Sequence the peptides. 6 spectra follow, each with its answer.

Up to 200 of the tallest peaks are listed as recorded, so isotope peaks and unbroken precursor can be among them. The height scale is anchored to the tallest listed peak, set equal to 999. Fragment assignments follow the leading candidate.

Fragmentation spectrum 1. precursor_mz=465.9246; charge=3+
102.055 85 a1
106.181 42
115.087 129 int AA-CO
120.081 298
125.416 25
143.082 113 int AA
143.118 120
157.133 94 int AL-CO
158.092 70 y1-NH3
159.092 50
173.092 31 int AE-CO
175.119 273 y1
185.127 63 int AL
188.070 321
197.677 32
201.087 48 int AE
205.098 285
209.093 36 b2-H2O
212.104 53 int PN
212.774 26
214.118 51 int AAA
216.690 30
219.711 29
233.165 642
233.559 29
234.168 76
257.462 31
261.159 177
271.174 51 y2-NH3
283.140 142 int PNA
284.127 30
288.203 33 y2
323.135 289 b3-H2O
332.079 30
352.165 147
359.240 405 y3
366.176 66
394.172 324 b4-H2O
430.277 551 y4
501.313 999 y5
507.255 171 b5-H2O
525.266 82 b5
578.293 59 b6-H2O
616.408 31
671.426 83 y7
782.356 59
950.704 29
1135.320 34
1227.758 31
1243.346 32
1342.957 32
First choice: EPNALAEGIAAALR (confidence 99%)
Modified residues: none
Calculated mass: 1394.7518 Da
Precursor error: +0.1 ppm
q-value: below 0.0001

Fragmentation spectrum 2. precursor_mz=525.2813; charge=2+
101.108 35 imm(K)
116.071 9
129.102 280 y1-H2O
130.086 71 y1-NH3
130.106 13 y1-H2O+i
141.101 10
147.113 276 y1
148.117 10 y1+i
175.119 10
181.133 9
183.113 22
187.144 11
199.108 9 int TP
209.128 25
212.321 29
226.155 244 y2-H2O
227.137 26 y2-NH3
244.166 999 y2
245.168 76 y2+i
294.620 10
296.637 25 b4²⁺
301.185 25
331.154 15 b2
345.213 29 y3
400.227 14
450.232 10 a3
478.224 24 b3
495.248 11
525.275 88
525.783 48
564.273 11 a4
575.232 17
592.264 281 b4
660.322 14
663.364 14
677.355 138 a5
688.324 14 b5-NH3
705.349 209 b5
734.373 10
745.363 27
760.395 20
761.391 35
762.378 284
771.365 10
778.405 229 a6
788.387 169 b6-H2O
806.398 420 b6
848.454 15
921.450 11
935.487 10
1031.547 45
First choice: RC[+71.0371]FNLTPK (confidence 90%)

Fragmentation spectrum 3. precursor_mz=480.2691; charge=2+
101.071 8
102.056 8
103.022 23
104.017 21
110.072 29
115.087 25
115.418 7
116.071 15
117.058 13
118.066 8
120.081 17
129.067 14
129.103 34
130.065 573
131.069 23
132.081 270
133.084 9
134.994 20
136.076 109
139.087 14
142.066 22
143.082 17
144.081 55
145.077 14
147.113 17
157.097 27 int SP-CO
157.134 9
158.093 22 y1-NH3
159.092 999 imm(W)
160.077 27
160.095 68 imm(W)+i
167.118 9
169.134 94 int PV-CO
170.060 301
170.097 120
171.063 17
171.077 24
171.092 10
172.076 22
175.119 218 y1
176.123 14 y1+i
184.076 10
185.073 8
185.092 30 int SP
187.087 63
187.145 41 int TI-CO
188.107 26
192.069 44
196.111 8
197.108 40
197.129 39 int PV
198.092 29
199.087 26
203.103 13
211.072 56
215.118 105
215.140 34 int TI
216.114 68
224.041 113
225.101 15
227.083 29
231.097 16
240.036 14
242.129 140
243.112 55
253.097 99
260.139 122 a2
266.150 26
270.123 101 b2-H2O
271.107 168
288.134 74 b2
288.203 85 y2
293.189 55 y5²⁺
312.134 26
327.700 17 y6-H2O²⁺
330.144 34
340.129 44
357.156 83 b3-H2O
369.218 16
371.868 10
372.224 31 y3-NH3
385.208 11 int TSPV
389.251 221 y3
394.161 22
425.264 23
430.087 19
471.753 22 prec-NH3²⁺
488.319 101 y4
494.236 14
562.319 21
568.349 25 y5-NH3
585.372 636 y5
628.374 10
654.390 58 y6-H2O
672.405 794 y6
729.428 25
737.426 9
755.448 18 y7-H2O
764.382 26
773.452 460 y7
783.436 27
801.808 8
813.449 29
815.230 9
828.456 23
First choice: WTSPVTIR (confidence 99%)
Modified residues: none
Calculated mass: 958.5236 Da
Precursor error: +0.0 ppm
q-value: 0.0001

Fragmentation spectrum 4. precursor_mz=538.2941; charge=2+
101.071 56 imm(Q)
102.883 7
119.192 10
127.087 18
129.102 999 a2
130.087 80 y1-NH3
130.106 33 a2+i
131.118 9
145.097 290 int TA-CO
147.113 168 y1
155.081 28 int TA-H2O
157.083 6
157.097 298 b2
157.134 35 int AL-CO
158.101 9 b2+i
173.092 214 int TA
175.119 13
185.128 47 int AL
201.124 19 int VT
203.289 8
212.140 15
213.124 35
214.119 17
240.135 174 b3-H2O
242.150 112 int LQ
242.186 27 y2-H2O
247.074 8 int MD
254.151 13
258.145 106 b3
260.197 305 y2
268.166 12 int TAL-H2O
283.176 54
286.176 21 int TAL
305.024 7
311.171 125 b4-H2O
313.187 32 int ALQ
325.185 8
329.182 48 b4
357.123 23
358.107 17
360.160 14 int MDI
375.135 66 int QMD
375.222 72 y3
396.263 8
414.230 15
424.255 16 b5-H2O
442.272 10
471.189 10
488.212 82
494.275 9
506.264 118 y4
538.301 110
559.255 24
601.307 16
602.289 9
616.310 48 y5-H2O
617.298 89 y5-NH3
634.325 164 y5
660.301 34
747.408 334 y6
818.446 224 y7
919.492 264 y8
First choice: GVTALQMDIK (confidence 99%)
Modified residues: none
Calculated mass: 1074.5743 Da
Precursor error: -0.6 ppm
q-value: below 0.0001

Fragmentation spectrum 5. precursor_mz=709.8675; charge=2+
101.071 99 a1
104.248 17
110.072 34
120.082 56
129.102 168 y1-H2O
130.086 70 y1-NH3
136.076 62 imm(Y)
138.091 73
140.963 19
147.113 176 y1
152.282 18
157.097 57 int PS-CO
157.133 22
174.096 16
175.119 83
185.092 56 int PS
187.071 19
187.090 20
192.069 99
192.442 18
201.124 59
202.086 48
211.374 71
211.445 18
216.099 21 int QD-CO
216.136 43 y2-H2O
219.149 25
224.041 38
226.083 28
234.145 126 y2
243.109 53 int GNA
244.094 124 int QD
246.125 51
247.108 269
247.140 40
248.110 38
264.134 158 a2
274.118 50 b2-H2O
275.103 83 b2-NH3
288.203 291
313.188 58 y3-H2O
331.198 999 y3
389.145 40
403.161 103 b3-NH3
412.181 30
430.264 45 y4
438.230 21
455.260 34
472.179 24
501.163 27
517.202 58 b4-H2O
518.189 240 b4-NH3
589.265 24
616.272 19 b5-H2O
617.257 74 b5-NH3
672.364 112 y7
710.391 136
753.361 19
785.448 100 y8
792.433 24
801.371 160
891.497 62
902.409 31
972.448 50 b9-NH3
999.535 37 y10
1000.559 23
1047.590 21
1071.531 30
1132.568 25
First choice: QYQDVIGNAVPSK (confidence 99%)
Modified residues: none
Calculated mass: 1417.7201 Da
Precursor error: +0.2 ppm
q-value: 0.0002

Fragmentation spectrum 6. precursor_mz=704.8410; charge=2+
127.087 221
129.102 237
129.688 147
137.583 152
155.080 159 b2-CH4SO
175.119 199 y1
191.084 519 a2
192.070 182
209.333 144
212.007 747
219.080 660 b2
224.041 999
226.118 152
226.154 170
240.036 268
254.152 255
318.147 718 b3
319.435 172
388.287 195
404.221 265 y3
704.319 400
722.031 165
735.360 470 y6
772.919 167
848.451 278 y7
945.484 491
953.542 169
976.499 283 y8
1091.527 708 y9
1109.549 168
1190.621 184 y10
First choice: M(ox)AVDQLTTETQR (confidence 99%)
Modified residues: oxidation on M1
Calculated mass: 1407.6664 Da
Precursor error: +0.7 ppm
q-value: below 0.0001

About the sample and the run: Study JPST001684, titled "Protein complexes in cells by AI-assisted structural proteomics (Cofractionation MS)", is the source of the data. Organism: Bacillus subtilis subsp. subtilis str. 168. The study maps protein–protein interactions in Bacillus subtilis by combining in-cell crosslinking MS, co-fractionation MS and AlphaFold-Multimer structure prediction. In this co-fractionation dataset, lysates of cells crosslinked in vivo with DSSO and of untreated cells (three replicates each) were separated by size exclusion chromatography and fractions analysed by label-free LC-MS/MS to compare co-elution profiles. Enzyme: trypsin. The instrument in this experiment was Q Exactive.